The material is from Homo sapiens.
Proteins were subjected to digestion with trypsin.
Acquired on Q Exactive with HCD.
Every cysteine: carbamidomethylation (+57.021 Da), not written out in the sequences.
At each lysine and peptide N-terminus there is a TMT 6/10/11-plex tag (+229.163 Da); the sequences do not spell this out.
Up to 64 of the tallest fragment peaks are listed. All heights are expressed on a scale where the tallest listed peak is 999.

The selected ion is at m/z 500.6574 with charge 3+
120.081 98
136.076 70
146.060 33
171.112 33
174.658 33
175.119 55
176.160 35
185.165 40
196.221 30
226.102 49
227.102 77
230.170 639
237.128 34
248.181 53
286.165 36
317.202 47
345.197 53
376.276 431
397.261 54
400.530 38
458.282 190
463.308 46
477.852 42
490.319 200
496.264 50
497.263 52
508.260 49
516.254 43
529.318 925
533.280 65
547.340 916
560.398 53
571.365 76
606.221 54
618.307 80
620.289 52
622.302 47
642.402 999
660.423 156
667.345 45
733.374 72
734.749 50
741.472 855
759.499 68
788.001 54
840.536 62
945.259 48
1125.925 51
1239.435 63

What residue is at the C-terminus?
It is lysine (K).

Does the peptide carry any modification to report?
No modification to report.

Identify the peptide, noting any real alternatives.
EVAIVVLGNK
Chance of being right: 0.99

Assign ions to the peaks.
y1 +K (376.276); y2 +N (490.319); y3 +G (547.340); y4 +L (660.423); y5 +V (759.499); b2 +EV (458.282); b3 +A (529.318); b4 +I (642.402); b5 +V (741.472); b6 +V (840.536); int. VA (171.112); tag ion (230.170)